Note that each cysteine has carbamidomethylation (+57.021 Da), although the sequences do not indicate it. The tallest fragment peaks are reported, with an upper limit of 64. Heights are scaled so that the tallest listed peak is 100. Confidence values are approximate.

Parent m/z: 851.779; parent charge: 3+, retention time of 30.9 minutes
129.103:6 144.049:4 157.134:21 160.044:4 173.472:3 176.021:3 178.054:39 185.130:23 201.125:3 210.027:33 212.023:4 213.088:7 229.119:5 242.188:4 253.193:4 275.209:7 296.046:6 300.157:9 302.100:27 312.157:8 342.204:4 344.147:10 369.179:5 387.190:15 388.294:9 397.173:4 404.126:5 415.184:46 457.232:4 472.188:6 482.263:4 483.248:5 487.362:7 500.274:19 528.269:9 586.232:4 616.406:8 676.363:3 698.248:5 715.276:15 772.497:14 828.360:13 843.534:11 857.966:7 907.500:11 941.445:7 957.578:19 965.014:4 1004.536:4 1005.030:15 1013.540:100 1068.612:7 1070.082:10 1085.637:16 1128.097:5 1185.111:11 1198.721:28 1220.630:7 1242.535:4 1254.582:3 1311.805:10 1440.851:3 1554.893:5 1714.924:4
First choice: IADDLPDVCNEILQNAGVEVLKK
Probability: 99%
Runners-up: none
Mods: only the fixed ones | Intensity explained: 78% | Backbone bonds with an ion: 20 of 22 | Organism: Kuenenia stuttgartiensis | Specificity: one end was not made by the enzyme
Fragment assignments:
129.103 → y1-H2O
157.134 → a2
185.130 → b2
201.125 → internal DL-CO
213.088 → internal PD
229.119 → internal DL
242.188 → internal LK
275.209 → y2
300.157 → b3
302.100 → internal ADD
312.157 → internal PDV
342.204 → internal EVL
344.147 → internal DDL
387.190 → a4
388.294 → y3
397.173 → b4-H2O
404.126 → internal CNE
415.184 → b4
472.188 → internal PDVC
487.362 → y4
500.274 → a5
528.269 → b5
586.232 → internal PDVCN
616.406 → y5
715.276 → internal PDVCNE
772.497 → y7
843.534 → y8
857.966 → y15²⁺
907.500 → y16²⁺
957.578 → y9
965.014 → y17²⁺
1004.536 → y18-H2O²⁺
1005.030 → y18-NH3²⁺
1013.540 → y18²⁺
1068.612 → y10-NH3
1070.082 → y19²⁺
1085.637 → y10
1185.111 → y21²⁺
1198.721 → y11
1220.630 → y22²⁺
1242.535 → b11
1311.805 → y12
1440.851 → y13
1554.893 → y14
1714.924 → y15

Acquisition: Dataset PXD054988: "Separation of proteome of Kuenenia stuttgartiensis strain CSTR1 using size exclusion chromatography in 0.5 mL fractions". Source organism: Candidatus Kuenenia stuttgartensis. French press lysis, SEC (Superdex 200, 100 mM ammonium bicarbonate), GAPDH internal standard, DTT/IAA, trypsin digestion, C18 desalting, nano-LC-MS/MS on Orbitrap Fusion, 60 min gradient. Conditions of this sample: run type: fraction series; strain: CSTR1; material: cell extract; extract: size exclusion fraction F17 (0.5 mL); fraction: F17. Enzyme used for proteolysis: trypsin. Instrument used: Orbitrap Fusion. Fragmentation used: HCD.